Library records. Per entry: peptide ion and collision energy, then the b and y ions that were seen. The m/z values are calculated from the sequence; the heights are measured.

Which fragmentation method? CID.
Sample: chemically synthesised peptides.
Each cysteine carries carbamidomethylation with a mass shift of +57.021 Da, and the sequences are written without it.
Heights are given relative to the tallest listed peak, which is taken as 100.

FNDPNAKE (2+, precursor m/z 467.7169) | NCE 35
673.315 -- 100 (y6), 558.288 -- 94 (y5), 377.146 -- 58 (b3), 262.119 -- 54 (b2), 787.358 -- 36 (y7)
659.278 -- 23 (b6), 276.155 -- 18 (y2), 148.060 -- 12 (y1), 347.193 -- 8 (y3), 394.183 -- 6 (y7²⁺)
588.241 -- 5 (b5), 337.161 -- 3 (y6²⁺), 461.235 -- 3 (y4), 279.648 -- 2 (y5²⁺)

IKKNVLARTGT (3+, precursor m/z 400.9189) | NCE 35
505.273 -- 100 (y5), 544.333 -- 50 (y10²⁺), 348.742 -- 41 (b6²⁺), 480.285 -- 33 (y9²⁺), 583.393 -- 23 (b5)
618.357 -- 22 (y6), 278.135 -- 11 (y3), 292.200 -- 9 (b5²⁺), 434.236 -- 8 (y4), 541.346 -- 8 (b10²⁺)
309.682 -- 7 (y6²⁺), 242.186 -- 4 (b2), 370.281 -- 4 (b3), 462.311 -- 4 (b8²⁺), 384.261 -- 3 (b7²⁺)
484.324 -- 3 (b4), 831.468 -- 1 (y8)

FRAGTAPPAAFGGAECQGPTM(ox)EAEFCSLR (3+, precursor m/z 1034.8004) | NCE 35
1250.041 -- 100 (y23²⁺), 604.320 -- 53 (b6), 845.394 -- 47 (b17²⁺), 682.334 -- 43 (y5), 1008.416 -- 42 (y18²⁺)
1413.614 -- 40 (y12), 1211.034 -- 36 (b24²⁺), 940.500 -- 35 (b10), 811.377 -- 34 (y6), 851.355 -- 33 (y14²⁺)
873.904 -- 33 (b18²⁺), 1011.456 -- 30 (y8), 1087.568 -- 30 (b11), 1356.592 -- 30 (y11), 707.310 -- 29 (y12²⁺)
882.414 -- 28 (y7), 1081.951 -- 27 (y19²⁺), 678.800 -- 26 (y11²⁺), 701.373 -- 26 (b7), 1146.512 -- 26 (b23²⁺)
1285.559 -- 24 (y24²⁺), 1401.691 -- 24 (b15), 1110.994 -- 22 (b22²⁺), 535.266 -- 21 (y4), 1284.568 -- 20 (b25²⁺)
869.463 -- 17 (b9), 1201.611 -- 17 (b13), 781.364 -- 16 (b16²⁺), 1364.583 -- 15 (b26²⁺), 771.340 -- 14 (y13²⁺)
972.955 -- 14 (b20²⁺), 1117.469 -- 14 (y20²⁺), 1158.492 -- 14 (y9), 1272.648 -- 14 (b14), 1144.590 -- 11 (b12)
1689.780 -- 11 (b17), 915.876 -- 8 (y15²⁺), 951.395 -- 8 (y16²⁺), 1464.641 -- 8 (b28²⁺), 375.214 -- 7 (b3)
636.828 -- 7 (b14²⁺), 798.426 -- 7 (b8), 1400.112 -- 7 (y27²⁺), 1701.703 -- 7 (y14), 979.906 -- 6 (y17²⁺)
1746.802 -- 6 (b18), 601.309 -- 5 (b13²⁺), 922.431 -- 5 (b19²⁺), 1561.722 -- 5 (b16), 533.283 -- 4 (b5)
544.288 -- 4 (b11²⁺), 1541.672 -- 4 (y13), 579.750 -- 3 (y9²⁺), 630.273 -- 3 (y10²⁺), 1046.472 -- 3 (b21²⁺)
1259.539 -- 3 (y10), 1336.083 -- 3 (y25²⁺), 1830.745 -- 3 (y15), 572.799 -- 2 (b12²⁺), 1152.988 -- 2 (y21²⁺)
351.190 -- 1 (b7²⁺), 435.235 -- 1 (b9²⁺), 470.754 -- 1 (b10²⁺), 1408.099 -- 1 (b27²⁺)

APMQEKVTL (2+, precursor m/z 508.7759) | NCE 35
473.257 -- 100 (y8²⁺), 443.229 -- 51 (b8²⁺), 784.402 -- 48 (b7), 424.731 -- 35 (y7²⁺), 233.150 -- 33 (y2)
848.455 -- 24 (y7), 717.414 -- 21 (y6), 885.450 -- 20 (b8), 589.356 -- 18 (y5), 557.239 -- 13 (b5)
428.196 -- 11 (b4), 460.313 -- 9 (y4), 685.334 -- 9 (b6), 169.097 -- 6 (b2), 332.218 -- 4 (y3)
300.138 -- 3 (b3), 359.211 -- 3 (y6²⁺), 392.705 -- 3 (b7²⁺), 945.507 -- 1 (y8)

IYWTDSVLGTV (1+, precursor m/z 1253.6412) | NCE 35
978.493 -- 100 (b8), 1136.562 -- 87 (b10), 865.409 -- 83 (b7), 1035.515 -- 40 (b9), 977.494 -- 20 (y9)
679.309 -- 17 (b5), 791.415 -- 8 (y8), 766.341 -- 7 (b6), 463.234 -- 3 (b3), 575.340 -- 3 (y6)
564.282 -- 2 (b4), 690.367 -- 2 (y7)

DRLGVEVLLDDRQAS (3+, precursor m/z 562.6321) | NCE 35
790.923 -- 100 (b14²⁺), 755.405 -- 68 (b13²⁺), 498.298 -- 47 (b9²⁺), 691.301 -- 38 (y6), 441.756 -- 25 (b8²⁺)
769.420 -- 14 (b7), 882.504 -- 12 (b8), 442.241 -- 11 (b4), 385.219 -- 10 (b3), 804.385 -- 10 (y7)
785.931 -- 9 (y14²⁺), 402.696 -- 5 (y7²⁺), 576.274 -- 5 (y5), 541.309 -- 4 (b5), 613.325 -- 4 (b11²⁺)
670.352 -- 4 (b6), 193.113 -- 3 (b3²⁺), 459.238 -- 3 (y8²⁺), 461.247 -- 3 (y4), 508.772 -- 2 (y9²⁺)
177.087 -- 1 (y2)

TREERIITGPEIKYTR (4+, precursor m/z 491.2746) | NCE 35
641.841 -- 100 (b11²⁺), 439.230 -- 56 (y3), 340.708 -- 38 (y5²⁺), 525.967 -- 35 (y13³⁺), 528.793 -- 23 (b9²⁺)
567.325 -- 22 (y4), 698.383 -- 19 (b12²⁺), 387.199 -- 9 (b3), 276.167 -- 8 (y2), 577.320 -- 8 (b10²⁺)
284.166 -- 5 (y4²⁺), 568.981 -- 5 (y14³⁺), 336.675 -- 4 (b5²⁺), 680.409 -- 4 (y5), 482.267 -- 3 (y8²⁺)
500.283 -- 3 (b8²⁺), 532.790 -- 3 (y9²⁺), 562.977 -- 3 (b14³⁺), 762.431 -- 3 (b13²⁺), 453.756 -- 2 (y7²⁺)
482.952 -- 2 (y12³⁺), 516.241 -- 2 (b4), 589.332 -- 2 (y10²⁺), 621.015 -- 2 (y15³⁺), 175.119 -- 1 (y1)
645.874 -- 1 (y11²⁺), 852.968 -- 1 (y14²⁺)

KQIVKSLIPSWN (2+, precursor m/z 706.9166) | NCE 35
910.608 -- 100 (b8), 503.225 -- 71 (y4), 504.334 -- 16 (b9²⁺), 640.890 -- 16 (b11²⁺), 616.309 -- 8 (y5)
797.524 -- 8 (b7), 319.140 -- 7 (y2), 597.408 -- 6 (b5), 469.313 -- 5 (b4), 684.440 -- 5 (b6)
944.520 -- 5 (y8), 1156.672 -- 5 (y10), 1284.731 -- 5 (y11), 1043.588 -- 4 (y9), 1094.693 -- 4 (b10)
642.869 -- 3 (y11²⁺), 1007.661 -- 3 (b9), 370.245 -- 2 (b3), 406.172 -- 2 (y3), 816.425 -- 2 (y7)
547.850 -- 1 (b10²⁺), 729.393 -- 1 (y6)

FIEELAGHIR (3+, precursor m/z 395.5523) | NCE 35
462.749 -- 100 (y8²⁺), 519.245 -- 16 (b4), 261.160 -- 14 (b2), 333.706 -- 4 (y6²⁺), 482.283 -- 4 (y4)
553.320 -- 3 (y5), 277.164 -- 2 (y5²⁺), 666.405 -- 2 (y6), 241.645 -- 1 (y4²⁺), 288.203 -- 1 (y2)
425.262 -- 1 (y3)

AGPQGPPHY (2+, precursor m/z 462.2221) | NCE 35
398.193 -- 100 (y7²⁺), 570.267 -- 33 (y5), 513.246 -- 31 (y4), 371.685 -- 18 (b8²⁺), 226.119 -- 13 (b3)
411.199 -- 13 (b5), 354.177 -- 11 (b4), 426.704 -- 11 (y8²⁺), 182.081 -- 6 (y1), 742.363 -- 3 (b8)
319.140 -- 2 (y2), 416.193 -- 2 (y3), 698.326 -- 2 (y6), 795.378 -- 1 (y7)

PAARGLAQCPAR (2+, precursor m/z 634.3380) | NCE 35
872.441 -- 100 (y8), 765.437 -- 61 (b8), 925.467 -- 45 (b9), 1093.557 -- 39 (b11), 503.239 -- 37 (y4)
702.335 -- 37 (y6), 1022.520 -- 34 (b10), 396.235 -- 24 (b4), 566.341 -- 24 (b6), 343.209 -- 21 (y3)
463.237 -- 18 (b9²⁺), 585.812 -- 18 (y11²⁺), 550.293 -- 13 (y10²⁺), 815.419 -- 11 (y7), 283.674 -- 8 (b6²⁺)
436.724 -- 8 (y8²⁺), 453.257 -- 8 (b5), 511.764 -- 8 (b10²⁺), 240.134 -- 5 (b3), 246.156 -- 5 (y2)
514.775 -- 5 (y9²⁺), 547.282 -- 5 (b11²⁺), 1170.616 -- 5 (y11), 351.671 -- 3 (y6²⁺), 383.222 -- 3 (b8²⁺)
408.213 -- 3 (y7²⁺)

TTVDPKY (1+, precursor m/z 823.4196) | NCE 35
407.229 -- 100 (y3), 642.346 -- 8 (b6), 310.176 -- 5 (y2), 522.256 -- 4 (y4), 621.324 -- 4 (y5)
514.251 -- 2 (b5), 417.198 -- 1 (b4)